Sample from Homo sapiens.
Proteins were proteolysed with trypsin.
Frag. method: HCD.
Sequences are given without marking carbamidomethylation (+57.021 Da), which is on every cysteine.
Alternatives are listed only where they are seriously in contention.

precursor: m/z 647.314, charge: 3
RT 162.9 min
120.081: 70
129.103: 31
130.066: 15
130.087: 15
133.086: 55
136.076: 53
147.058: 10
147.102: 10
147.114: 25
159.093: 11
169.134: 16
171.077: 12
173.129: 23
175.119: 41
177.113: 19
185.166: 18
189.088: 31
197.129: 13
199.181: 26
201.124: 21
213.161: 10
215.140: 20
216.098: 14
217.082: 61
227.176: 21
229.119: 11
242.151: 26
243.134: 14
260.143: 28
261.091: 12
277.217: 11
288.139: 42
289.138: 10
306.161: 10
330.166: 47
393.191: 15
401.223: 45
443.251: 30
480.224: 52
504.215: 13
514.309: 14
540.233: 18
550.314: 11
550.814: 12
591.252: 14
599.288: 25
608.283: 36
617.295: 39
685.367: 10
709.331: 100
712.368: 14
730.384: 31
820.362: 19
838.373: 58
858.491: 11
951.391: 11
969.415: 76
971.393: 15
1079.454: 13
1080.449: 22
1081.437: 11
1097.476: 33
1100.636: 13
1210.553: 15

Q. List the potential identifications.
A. [+43.0058]-SELLMIIQMETQSSMR
Estimated confidence: firm

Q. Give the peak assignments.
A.
ion	m/z
y6	709.33
y8	969.42
y7	838.37
y4	480.22
y1	175.12
b5	617.30
y5	608.28
y9	1097.48
b6	730.38
int LL-CO	199.18
int IQ	242.15
b5-H2O	599.29
y9-NH3	1080.45
int LL	227.18
int EL-CO	215.14
y7-H2O	820.36
y9-H2O²⁺	540.23
y3	393.19
y10	1210.55
int QS	216.10
y5-NH3	591.25
int EL	243.13
b6-H2O	712.37
y9-H2O	1079.45
int ME	261.09
y2	306.16
y2-NH3	289.14

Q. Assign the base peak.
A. m/z 709.331 is identified as y6, representing the last 6 residues (TQSSMR), charge 1+.